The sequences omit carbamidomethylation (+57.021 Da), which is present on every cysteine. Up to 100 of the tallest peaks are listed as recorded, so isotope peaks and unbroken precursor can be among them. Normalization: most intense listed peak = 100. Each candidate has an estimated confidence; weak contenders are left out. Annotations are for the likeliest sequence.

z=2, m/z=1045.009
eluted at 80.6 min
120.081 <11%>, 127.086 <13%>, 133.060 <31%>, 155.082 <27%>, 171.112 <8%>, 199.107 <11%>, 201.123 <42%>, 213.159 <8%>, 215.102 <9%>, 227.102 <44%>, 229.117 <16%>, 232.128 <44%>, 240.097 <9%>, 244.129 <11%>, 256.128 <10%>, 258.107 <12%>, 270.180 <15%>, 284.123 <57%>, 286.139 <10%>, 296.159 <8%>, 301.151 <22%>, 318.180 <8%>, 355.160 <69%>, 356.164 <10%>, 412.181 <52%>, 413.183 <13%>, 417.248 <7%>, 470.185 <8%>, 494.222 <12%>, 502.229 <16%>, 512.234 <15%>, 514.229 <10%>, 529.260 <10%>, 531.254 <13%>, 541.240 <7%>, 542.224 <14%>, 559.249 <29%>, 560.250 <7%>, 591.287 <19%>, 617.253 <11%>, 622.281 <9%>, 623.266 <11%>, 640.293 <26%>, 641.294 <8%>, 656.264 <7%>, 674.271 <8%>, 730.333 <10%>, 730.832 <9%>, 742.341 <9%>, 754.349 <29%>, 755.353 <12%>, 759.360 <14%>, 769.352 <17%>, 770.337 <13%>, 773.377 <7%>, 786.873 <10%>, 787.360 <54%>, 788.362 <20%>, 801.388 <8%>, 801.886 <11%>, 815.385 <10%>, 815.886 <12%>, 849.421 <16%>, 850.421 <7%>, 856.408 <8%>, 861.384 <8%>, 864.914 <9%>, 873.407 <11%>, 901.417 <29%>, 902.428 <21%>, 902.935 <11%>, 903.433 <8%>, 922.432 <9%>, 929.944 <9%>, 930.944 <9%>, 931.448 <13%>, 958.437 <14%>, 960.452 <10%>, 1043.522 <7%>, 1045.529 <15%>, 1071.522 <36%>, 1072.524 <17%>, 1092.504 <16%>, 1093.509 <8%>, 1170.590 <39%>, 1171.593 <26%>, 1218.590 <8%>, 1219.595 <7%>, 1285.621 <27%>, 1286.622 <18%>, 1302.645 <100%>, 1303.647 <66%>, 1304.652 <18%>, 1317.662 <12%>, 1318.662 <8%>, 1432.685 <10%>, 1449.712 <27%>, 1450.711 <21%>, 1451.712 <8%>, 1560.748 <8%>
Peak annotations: 133.060 y1 +N, 232.128 y2 +V, 849.421 y7, 1092.504 y9 +NE, 1302.645 y11 +PI, 1449.712 y12 +F, 930.944 y16++, 229.117 b2 +DI, 286.139 b3 +G, 512.234 b5 +PE, 640.293 b6 +Q, 787.360 b7 +F, 215.102 y2-NH3, 960.452 y8-H2O, 1285.621 y11-NH3, 1432.685 y12-NH3, 1560.748 y13-NH3, 922.432 y16-NH3++, 494.222 b5-H2O, 622.281 b6-H2O, 623.266 b6-NH3, 769.352 b7-H2O, 770.337 b7-NH3, 201.123 a2, 759.360 a7, 270.180 int GLV, 284.123 int GPE, 318.180 int FGL, 355.160 int PEQ, 412.181 int GPEQ, 417.248 int FGLV, 502.229 int PEQF, 591.287 int PINEH, 754.349 int PINEHY, 120.081 imm F, 356.164 int PEQ 13C, 413.183 int GPEQ 13C, 641.294 b6 13C, 755.353 int PINEHY 13C, 788.362 b7 13C, 850.421 y7 13C, 931.448 y16++ 13C, 1093.509 y9 13C, 1286.622 y11-NH3 13C, 1303.647 y11 13C, 1304.652 y11 13C2, 1450.711 y12 13C, 1451.712 y12 13C2
Hits:
1. DIGPEQFPINEHYFGLVN | almost certain, 99%
Modifications: none
Theoretical neutral mass: 2087.9953 Da
Share of listed intensity explained: 60%
Protein: Ubiquitin carboxyl-terminal hydrolase 46 (USP46, P62068)
Protein's organism: Homo sapiens
Neutral mass: 2088.003 Da
Peptide ends: one end was not made by the enzyme
Stretches of unproven order: D1-I2, P4-E5, P8-I9, N10-E11, H12-L16

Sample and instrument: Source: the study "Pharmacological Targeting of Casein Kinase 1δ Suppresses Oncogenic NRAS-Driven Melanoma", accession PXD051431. The sample was prepared from Homo sapiens. Conditions of this sample: material: cells; treatment: bait: FLAG-S-USP46; extract: tandem affinity purification (anti-FLAG then S-protein). The peptides come from proteins digested with trypsin. Spectra were recorded on Q Exactive using HCD fragmentation.